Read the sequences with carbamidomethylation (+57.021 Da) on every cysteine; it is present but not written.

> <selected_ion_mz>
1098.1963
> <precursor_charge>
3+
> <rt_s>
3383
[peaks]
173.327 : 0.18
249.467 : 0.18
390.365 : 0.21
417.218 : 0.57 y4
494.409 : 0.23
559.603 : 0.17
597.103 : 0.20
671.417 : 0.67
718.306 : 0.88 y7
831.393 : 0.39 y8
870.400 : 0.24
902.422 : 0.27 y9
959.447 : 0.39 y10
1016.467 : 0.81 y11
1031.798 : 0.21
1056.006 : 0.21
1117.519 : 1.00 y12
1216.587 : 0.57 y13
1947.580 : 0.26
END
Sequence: ESGFLTYENSHIGAADTALVVTGGALGEDAGNR, fairly high
Share of listed intensity explained: 64%; Cleavages seen: 8 of 32; From protein: Channel-forming protein (MSMEI_3657, I7GC18); Protein's organism: Mycolicibacterium smegmatis; Precursor neutral mass: 3291.567 Da

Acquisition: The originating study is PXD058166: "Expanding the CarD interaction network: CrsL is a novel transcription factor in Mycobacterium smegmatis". The sample is from Mycolicibacterium smegmatis. Sample details: material: cells; genotype: ApeB-FLAG; treatment: anhydrotetracycline induction; dose: 10 ng/mL anhydrotetracycline; time: stationary phase (24 h); medium: Middlebrook 7H9 with 0.2% glycerol and 0.05% Tween 80; extract: anti-FLAG immunoprecipitation eluate. Protein cleavage by trypsin. Fragmentation was carried out by HCD, with Orbitrap Fusion Lumos as the instrument.